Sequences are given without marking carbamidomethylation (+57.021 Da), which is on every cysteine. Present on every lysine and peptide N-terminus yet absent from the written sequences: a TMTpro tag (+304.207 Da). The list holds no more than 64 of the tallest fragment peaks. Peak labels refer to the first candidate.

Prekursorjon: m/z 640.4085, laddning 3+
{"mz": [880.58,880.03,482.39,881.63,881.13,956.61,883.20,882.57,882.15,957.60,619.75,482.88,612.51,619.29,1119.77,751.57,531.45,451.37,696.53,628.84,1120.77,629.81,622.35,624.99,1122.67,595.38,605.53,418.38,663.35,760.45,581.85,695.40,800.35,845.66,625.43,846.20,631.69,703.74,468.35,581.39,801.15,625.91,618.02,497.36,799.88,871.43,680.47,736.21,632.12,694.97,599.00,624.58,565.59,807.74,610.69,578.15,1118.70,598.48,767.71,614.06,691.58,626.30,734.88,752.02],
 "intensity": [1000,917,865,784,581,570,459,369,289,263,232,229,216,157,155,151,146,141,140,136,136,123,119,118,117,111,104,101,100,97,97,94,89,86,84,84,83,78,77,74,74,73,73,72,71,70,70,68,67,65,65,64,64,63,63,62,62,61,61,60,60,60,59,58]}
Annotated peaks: 418.38: b1, 451.37: y1, 482.39: b3++, 531.45: b2, 595.38: y3, 612.51: b5++, 663.35: b6++, 691.58: b7++, 695.40: y7++, 696.53: y4, 751.57: y8++, 956.61: y6, 957.60: y6 isotope
Call: LLKPYTGSK, confident
Modifications: only the fixed ones | Theoretical neutral mass: 1918.2073 Da | Matched intensity: 26% | Backbone bonds with an ion: 7 of 8 | Protein match: DNA mismatch repair protein Msh6 (MSH6, P52701) | Residues: 147-155 | Species: Homo sapiens | Neutral mass: 1918.204 Da

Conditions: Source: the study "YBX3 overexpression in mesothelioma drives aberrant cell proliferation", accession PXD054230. This one is from Homo sapiens. Recorded for this sample: material: cultured cells; extract: OOPS interface (RNA-bound proteins); mixed conditions: mesothelioma patient-derived cell lines 7T, 8T, 13T and healthy primary control cells. Digested with trypsin. Fragmentation by CID; spectra measured on Orbitrap Fusion Lumos. MS2 resolution: low (0.5 m/z tolerance).